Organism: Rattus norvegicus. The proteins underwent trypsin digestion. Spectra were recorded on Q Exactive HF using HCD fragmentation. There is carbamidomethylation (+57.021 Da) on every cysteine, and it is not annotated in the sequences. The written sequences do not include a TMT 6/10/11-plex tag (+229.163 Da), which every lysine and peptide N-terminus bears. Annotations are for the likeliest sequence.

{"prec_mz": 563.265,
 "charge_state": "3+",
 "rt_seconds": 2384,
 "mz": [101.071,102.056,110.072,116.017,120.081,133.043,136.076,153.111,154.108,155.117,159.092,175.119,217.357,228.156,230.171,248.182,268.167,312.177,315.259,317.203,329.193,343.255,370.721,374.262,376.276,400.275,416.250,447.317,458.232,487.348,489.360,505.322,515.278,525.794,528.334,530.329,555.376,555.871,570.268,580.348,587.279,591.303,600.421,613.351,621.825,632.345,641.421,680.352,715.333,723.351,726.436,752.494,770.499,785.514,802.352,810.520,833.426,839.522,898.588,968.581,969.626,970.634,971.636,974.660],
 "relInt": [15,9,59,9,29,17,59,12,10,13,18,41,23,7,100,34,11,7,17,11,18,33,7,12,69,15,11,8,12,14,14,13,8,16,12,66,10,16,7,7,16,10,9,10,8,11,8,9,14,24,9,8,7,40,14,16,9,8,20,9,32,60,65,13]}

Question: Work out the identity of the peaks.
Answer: 230.171: whole tag | 136.076: imm(Y) | 175.119: y1 | 120.081: imm(F) | 723.351: b3 | 329.193: y3 | 159.092: imm(W) | 133.043: imm(C(cam)) | 587.279: y5 | 101.071: imm(Q) | 715.333: y6 | 458.232: y4 | 416.250: b1 | 102.056: imm(E)

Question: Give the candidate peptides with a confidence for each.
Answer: WFCYSQEEGPR [almost certain, 99%]

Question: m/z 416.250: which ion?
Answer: The ion at m/z 416.250 is b1, corresponding to the first residue (W), charge 1+.